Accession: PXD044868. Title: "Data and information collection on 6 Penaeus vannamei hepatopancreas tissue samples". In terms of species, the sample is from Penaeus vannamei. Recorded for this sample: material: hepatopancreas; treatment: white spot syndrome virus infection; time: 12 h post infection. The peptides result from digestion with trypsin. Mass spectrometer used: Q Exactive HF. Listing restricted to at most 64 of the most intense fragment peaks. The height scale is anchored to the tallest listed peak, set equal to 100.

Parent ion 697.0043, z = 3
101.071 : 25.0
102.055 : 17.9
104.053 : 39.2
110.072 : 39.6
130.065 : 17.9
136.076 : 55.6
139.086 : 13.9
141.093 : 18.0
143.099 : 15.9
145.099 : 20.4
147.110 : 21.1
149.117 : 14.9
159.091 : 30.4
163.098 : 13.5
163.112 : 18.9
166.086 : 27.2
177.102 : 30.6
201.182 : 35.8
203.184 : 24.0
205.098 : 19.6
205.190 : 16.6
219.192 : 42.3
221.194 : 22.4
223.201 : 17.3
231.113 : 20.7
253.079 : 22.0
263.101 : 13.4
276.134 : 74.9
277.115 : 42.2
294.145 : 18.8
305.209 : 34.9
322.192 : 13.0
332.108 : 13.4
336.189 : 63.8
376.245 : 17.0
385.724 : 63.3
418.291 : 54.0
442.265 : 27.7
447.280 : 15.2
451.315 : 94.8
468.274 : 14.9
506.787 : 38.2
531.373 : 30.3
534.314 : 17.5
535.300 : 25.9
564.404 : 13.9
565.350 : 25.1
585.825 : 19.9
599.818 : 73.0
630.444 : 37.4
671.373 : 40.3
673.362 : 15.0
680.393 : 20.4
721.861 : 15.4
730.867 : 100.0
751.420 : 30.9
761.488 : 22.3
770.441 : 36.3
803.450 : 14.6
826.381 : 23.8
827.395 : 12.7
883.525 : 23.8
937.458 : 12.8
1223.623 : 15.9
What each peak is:
166.086,y1 +F
294.145,y2 +Q
376.245,b1 +(itraq8)-A
447.280,b2 +A
534.314,b3 +S
671.373,b4 +H
336.189,b4++
770.441,b5 +V
385.724,b5++
883.525,b6 +I
442.265,b6++
506.787,b7++ +E
535.300,b8++ +G
599.818,b9++ +E
673.362,b10++ +F
730.867,b11++ +D
276.134,y2-H2O
277.115,y2-NH3
721.861,b11-H2O++
101.071,immonium Q
102.055,immonium E
104.053,immonium M
110.072,immonium H
305.209,whole tag
Top hit: (itraq8)-AASHVIEGEFDMGFQF (prob. 0.99)
PTMs: an iTRAQ 8-plex tag on the N-terminus
Calculated mass: 2087.9929 Da
Explained intensity: 48%
Cleavages seen: 13 of 15
From protein: Xanthine dehydrogenase (C7M84_013571, A0A3R7NW33)
Protein positions: 679-694
Observed mass: 2087.991 Da
Peptide ends: one end was not made by the enzyme
Order not fixed by the main ion series: M12-F14